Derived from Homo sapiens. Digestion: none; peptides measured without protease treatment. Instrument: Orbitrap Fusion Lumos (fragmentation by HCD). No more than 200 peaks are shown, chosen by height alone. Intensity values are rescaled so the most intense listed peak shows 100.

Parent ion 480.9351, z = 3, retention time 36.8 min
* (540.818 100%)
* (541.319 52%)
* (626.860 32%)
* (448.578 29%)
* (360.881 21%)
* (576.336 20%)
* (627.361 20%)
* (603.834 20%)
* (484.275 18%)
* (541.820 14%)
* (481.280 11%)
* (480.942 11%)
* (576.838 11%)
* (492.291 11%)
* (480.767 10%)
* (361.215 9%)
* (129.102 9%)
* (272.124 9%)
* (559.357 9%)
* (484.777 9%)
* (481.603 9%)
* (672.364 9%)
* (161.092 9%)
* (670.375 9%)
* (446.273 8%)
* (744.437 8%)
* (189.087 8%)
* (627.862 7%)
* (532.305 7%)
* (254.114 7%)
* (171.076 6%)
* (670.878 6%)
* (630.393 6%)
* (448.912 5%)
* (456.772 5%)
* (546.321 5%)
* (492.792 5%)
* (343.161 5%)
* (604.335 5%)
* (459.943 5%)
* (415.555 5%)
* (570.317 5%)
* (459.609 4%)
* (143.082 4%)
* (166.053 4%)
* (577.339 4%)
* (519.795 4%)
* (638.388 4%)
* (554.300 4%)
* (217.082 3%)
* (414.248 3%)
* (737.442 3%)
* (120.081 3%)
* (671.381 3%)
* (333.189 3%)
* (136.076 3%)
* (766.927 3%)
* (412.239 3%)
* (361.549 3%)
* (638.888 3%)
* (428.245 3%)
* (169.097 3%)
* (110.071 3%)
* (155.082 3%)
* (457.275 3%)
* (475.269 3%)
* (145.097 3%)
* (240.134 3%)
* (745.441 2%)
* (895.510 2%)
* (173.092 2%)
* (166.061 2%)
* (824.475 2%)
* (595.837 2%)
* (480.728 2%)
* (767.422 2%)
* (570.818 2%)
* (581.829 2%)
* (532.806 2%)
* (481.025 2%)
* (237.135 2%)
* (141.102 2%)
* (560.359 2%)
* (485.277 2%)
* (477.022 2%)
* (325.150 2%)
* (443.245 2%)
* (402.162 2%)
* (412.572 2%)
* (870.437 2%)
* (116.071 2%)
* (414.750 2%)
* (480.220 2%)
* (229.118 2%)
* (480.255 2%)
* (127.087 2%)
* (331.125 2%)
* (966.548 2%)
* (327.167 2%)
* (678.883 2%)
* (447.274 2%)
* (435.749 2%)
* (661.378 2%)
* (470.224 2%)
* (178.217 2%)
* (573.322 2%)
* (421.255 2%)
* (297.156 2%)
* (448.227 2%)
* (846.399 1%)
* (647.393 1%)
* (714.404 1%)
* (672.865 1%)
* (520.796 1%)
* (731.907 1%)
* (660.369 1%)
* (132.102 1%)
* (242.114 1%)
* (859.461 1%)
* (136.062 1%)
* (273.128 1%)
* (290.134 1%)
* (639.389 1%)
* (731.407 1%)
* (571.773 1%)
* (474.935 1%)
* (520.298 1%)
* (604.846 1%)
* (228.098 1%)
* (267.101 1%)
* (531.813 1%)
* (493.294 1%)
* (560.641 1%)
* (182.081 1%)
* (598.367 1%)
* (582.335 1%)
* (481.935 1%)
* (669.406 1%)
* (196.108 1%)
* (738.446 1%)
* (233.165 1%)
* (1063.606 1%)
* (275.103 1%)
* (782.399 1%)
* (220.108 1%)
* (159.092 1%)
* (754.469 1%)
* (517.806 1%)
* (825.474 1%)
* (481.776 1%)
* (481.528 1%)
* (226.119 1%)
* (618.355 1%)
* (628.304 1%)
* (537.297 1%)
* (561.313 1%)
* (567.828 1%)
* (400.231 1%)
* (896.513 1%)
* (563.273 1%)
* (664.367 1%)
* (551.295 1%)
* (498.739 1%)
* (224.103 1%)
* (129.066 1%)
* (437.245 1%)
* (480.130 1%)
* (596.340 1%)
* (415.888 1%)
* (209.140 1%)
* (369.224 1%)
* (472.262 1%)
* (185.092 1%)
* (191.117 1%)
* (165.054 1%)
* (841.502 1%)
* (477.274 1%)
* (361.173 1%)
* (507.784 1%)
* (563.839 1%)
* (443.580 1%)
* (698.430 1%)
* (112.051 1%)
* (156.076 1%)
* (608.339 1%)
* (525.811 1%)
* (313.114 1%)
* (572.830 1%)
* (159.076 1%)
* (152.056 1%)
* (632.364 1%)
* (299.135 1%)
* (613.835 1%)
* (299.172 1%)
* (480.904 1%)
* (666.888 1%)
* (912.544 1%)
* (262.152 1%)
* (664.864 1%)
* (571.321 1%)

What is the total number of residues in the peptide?
Number of residues: 14.

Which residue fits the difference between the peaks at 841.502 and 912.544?
Measured gap 71.042 versus residue mass 71.037: a match to alanine (A).

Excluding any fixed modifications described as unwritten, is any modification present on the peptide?
The answer is no.

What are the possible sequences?
TSTAPAASPNVRRL
Probability correct: 99%
Next best: none

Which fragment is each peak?
mz,ion
132.102,y1
754.469,y6
841.502,y7
421.255,y7++
912.544,y8
456.772,y8++
492.291,y9++
540.818,y10++
576.336,y11++
626.860,y12++
670.375,y13++
189.087,b2
290.134,b3
361.173,b4
737.442,y6-NH3
369.224,y6-NH3++
824.475,y7-NH3
895.510,y8-NH3
966.548,y9-NH3
1063.606,y10-NH3
531.813,y10-H2O++
532.305,y10-NH3++
567.828,y11-NH3++
171.076,b2-H2O
272.124,b3-H2O
343.161,b4-H2O
161.092,a2
474.935,p-H2O+++
141.102,int AP-CO
143.082,int AA
145.097,int TA-CO
155.082,int TA-H2O
159.076,int AS
169.097,int AP
173.092,int TA
185.092,int SP
240.134,int APA
299.135,int SPN
327.167,int PAAS
273.128,b3-H2O isotope
457.275,y8++ isotope
492.792,y9++ isotope
493.294,y9++ 2nd isotope
532.806,y10-NH3++ isotope
541.319,y10++ isotope
541.820,y10++ 2nd isotope
576.838,y11++ isotope
577.339,y11++ 2nd isotope
627.361,y12++ isotope
627.862,y12++ 2nd isotope
670.878,y13++ isotope
671.381,y13++ 2nd isotope
738.446,y6-NH3 isotope
825.474,y7-NH3 isotope
896.513,y8-NH3 isotope

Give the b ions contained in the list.
b2, b3 and b4.

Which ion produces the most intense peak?
The identity of the m/z 540.818 peak is y10++: the last 10 residues (PAASPNVRRL), charge 2+.

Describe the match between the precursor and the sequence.
Calculation gives m/z 480.9354, hence an error of -0.7 ppm.

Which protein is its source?
Pyruvate carboxylase, mitochondrial (PC, P11498), residues 19 to 32.